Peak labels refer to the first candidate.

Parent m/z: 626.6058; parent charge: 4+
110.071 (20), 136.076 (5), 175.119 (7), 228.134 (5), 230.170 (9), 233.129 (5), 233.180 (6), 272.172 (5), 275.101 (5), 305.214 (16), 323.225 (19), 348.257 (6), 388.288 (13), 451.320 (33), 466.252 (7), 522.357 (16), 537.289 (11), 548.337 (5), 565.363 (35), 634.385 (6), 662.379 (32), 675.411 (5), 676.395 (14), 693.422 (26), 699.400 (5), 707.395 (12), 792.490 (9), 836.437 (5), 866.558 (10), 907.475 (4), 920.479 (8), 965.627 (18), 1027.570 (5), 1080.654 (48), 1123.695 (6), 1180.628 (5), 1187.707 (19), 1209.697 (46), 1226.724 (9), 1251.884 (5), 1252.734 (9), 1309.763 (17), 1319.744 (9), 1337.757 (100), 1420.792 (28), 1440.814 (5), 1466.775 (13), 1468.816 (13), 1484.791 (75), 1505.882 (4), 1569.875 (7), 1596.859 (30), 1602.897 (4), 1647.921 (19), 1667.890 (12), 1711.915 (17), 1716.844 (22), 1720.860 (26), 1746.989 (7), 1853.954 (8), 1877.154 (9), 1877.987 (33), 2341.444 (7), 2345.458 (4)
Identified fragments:
  451.32 y1
  565.36 y2
  693.42 y3
  792.49 y4
  866.56 b2
  965.63 b3
  1080.65 b4
  1209.70 b5
  1337.76 b6
  1484.79 b7
  1711.92 b9
  548.34 y2-NH3
  675.41 y3-H2O
  676.40 y3-NH3
  1319.74 b6-H2O
  1420.79 b7-CH4SO
  1466.78 b7-H2O
  1647.92 b9-CH4SO
  1746.99 b10-CH4SO
  1309.76 a6
  228.13 int LN
  305.21 whole tag
Best candidate: (tmtpro)-K(tmtpro)EVDEQM(ox)LNVQNK(tmtpro)
Est. probability: 99%
Molecular formula: C89[13C]21H186N22[15N]6O34S | Matched intensity: 55% | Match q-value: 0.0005 | Observed mass: 2502.394 Da | Termini: one end was not made by the enzyme

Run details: Taxonomy: Rattus norvegicus. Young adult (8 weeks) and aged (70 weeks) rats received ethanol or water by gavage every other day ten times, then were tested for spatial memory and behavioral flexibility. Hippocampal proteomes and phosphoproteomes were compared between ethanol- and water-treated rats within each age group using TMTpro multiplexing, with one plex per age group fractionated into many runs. Sample conditions: material: hippocampus; time: aged (70 weeks old at start); tmt mix: ethanol gavage and water gavage rats; fraction: 1. Digestion of the proteins employed trypsin. What were the spectra measured on? Q Exactive HF.